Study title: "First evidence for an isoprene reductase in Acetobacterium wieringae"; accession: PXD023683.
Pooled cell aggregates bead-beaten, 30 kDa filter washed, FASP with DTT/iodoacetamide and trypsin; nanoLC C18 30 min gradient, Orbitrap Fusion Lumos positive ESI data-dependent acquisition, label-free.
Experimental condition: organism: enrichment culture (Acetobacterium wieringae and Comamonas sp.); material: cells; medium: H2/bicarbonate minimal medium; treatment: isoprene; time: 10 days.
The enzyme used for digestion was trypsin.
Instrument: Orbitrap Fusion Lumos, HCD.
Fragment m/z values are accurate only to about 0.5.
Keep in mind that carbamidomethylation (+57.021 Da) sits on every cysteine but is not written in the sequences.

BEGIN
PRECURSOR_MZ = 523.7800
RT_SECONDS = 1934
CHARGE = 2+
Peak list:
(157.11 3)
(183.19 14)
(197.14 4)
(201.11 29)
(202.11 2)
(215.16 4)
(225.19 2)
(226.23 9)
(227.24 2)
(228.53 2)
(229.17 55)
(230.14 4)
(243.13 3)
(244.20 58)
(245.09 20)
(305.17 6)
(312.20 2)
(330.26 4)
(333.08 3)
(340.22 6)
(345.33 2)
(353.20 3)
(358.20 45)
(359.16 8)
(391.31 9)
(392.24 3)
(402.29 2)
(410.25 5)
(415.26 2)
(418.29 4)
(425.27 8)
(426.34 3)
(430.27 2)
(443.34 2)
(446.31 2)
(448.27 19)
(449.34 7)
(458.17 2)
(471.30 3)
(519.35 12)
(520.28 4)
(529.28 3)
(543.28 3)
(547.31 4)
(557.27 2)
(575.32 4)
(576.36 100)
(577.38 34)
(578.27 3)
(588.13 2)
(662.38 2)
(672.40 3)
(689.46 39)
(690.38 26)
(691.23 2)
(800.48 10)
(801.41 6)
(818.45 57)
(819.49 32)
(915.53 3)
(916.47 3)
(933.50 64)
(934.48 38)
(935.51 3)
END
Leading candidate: LDELGAGFPK, near certain
Calculated monoisotopic mass: 1045.5444 Da | Matched intensity: 80% | Bond coverage: 8 of 9 | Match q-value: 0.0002 | Measured neutral mass: 1045.545 Da | Stretches of unproven order: P9-K10
Labelled peaks:
201.11: a2
226.23: y2-H2O
229.17: b2
244.20: y2
330.26: a3
340.22: b3-H2O
358.20: b3
359.16: b3 iso1
391.31: y3
392.24: y3 iso1
430.27: y4-H2O
443.34: a4
448.27: y4
449.34: y4 iso1
471.30: b4
519.35: y5
520.28: y5 iso1
576.36: y6
577.38: y6 iso1
672.40: y7-NH3
689.46: y7
800.48: y8-H2O
818.45: y8
819.49: y8 iso1
915.53: y9-H2O
933.50: y9
934.48: y9 iso1